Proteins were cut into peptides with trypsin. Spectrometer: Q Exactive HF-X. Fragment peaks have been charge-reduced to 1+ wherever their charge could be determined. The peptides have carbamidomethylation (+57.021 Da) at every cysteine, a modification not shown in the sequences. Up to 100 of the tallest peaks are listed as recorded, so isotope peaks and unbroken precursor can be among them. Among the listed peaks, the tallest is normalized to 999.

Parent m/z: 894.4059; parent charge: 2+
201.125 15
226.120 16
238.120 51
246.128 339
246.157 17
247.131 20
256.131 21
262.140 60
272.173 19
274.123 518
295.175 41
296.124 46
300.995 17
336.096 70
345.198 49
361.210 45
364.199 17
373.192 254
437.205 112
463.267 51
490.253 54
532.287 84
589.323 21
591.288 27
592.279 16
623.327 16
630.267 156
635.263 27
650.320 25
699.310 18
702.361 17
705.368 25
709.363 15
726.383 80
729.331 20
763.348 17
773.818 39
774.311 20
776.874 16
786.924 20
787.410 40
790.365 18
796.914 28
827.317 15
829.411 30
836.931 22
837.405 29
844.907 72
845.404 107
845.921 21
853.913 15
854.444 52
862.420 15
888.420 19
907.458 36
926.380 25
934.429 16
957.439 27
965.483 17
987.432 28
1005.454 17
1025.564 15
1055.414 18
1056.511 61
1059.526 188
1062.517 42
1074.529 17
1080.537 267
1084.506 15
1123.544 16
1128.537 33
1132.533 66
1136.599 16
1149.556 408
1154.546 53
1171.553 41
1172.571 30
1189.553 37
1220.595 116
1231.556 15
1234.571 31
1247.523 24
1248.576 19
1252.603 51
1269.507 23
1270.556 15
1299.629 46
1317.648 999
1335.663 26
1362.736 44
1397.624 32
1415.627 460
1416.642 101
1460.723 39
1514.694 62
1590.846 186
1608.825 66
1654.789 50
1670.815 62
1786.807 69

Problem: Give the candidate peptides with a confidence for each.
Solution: CLVPAS[Phospho]PEQHVEVDK, probability 99%

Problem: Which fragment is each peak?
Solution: 1317.648 -> y12-H3PO4+, 274.123 -> b2+, 1415.627 -> y12+, 1149.556 -> y10-H3PO4+, 246.128 -> a2+, 1080.537 -> y9+, 373.192 -> b3+, 1220.595 -> y11-H3PO4+, 1416.642 -> y12+ iso1, 726.383 -> y6+, 336.096 -> int(PAS[Phospho]), 1514.694 -> y13+, 262.140 -> y2+, 490.253 -> y4+, 854.444 -> y7+, 345.198 -> a3+, 361.210 -> y3+, 1062.517 -> y9-H2O+, 1397.624 -> y12-H2O+, 591.288 -> int(PEQHV), 589.323 -> y5+, 247.131 -> a2+ iso1, 699.310 -> y12-H2O++